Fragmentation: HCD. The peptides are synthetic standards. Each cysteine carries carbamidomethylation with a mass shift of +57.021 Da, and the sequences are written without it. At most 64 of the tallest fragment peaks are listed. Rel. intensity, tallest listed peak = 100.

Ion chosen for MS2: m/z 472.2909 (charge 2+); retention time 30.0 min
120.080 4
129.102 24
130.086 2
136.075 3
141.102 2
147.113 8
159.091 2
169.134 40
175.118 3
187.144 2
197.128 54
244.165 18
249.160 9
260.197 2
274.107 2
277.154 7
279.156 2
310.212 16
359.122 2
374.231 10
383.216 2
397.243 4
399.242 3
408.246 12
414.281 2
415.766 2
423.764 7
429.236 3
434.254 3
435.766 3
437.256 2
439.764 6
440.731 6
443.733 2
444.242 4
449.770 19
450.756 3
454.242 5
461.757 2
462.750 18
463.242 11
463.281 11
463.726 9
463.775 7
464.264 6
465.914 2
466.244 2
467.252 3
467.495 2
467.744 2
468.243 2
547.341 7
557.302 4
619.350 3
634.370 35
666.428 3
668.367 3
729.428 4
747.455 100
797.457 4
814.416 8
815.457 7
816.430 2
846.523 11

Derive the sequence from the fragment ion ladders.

Precursor m/z = 472.2909, charge = 2+, neutral mass = 942.567 Da.

The y ions, taken from the C-terminus, build up from water plus a proton (19.018):
y1 147.113: +128.095 = K
y3 434.254: +287.141 = a mass that would fit M + R, or T + W
y4 547.341: +113.087 = L/I
y5 634.370: +87.029 = S
y6 747.455: +113.085 = L/I
y7 846.523: +99.068 = V
How far from the last y ion to MH+? 97.05 = P

b series from the N-terminal end, starting value H+ (1.007):
b2 197.128: +196.121 = a mass that would fit P + V
b3 310.212: +113.084 = L/I
b4 397.243: +87.031 = S
b6 666.428: +269.185 = a mass that would fit L/I + R
Interval from the last b ion to the full peptide (MH+ less H2O): 259.14 = a mass that would fit K + M

The complement of y 434.254 lies 156.10 from b 666.428: R
The complement of y 147.113 lies 131.04 from b 666.428: M

Assigned peptide PVLSIRMK, theoretical mass 942.568 Da. The mass differences alone cannot distinguish L from I.

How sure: 99%
Fragment annotation:
147.113  y1 +K
434.254  y3 +RM
547.341  y4 +I
634.370  y5 +S
747.455  y6 +L
374.231  y6 2+
846.523  y7 +V
423.764  y7 2+
197.128  b2 +PV
310.212  b3 +L
397.243  b4 +S
666.428  b6 +IR
399.242  b7 2+ +M
129.102  y1-H2O
130.086  y1-NH3
169.134  a2
463.281  prec-H2O 2+
463.775  prec-NH3 2+